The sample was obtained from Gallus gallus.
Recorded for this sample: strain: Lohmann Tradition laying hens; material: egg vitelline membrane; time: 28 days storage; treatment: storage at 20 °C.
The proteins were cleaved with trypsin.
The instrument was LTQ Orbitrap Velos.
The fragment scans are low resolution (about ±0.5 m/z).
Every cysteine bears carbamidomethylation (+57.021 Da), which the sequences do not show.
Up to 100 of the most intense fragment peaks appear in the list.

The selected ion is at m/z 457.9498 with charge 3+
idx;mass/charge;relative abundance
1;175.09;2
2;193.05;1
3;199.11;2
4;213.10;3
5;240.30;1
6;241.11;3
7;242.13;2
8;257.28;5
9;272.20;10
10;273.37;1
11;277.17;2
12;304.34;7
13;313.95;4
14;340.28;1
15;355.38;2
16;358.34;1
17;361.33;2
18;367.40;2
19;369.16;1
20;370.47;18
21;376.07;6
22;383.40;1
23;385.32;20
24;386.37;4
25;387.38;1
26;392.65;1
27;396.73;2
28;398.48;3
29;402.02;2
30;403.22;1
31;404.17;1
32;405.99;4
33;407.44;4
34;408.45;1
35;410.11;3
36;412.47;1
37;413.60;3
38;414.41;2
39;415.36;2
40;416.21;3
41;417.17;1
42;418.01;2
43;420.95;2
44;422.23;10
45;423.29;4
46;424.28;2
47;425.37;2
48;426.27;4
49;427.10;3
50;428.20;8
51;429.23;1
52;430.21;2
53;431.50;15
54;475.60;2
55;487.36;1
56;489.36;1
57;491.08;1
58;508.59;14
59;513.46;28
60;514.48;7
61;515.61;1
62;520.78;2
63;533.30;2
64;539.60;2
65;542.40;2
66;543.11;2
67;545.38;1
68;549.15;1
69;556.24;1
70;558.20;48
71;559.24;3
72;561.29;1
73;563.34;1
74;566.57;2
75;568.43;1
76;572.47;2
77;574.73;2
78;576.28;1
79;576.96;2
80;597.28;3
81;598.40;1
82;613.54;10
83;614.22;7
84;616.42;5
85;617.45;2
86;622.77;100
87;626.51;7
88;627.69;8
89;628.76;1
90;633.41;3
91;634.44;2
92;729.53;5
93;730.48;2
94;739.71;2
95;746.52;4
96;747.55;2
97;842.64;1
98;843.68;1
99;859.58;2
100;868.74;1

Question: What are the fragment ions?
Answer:
y(1): 175.09
y(4)²⁺: 257.28
y(2): 272.20
y(5)²⁺: 313.95
y(6)²⁺: 370.47
y(3): 385.32
y(3) M+1: 386.37
y(8)²⁺: 508.59
y(4): 513.46
y(4) M+1: 514.48
y(9)²⁺: 558.20
y(10)-H2O²⁺: 613.54
y(10)²⁺: 622.77
y(5): 626.51
b(5): 633.41
y(6): 739.71
b(6): 746.52
b(6) M+1: 747.55
b(7): 859.58

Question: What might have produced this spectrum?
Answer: KEVFELLKIPR
Est. probability: 99%

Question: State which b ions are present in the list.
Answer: b5, b6 and b7.

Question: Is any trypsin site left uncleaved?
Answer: 2 altogether: after K1 and K8.

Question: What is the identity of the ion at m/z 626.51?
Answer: That's y(5) at m/z 626.51, in other words the last 5 residues (LKIPR), charge 1+.

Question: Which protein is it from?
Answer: Uromodulin (UMOD, A0A8V0ZX78), residues 99 to 109; it is shared, with other genes numbering 1.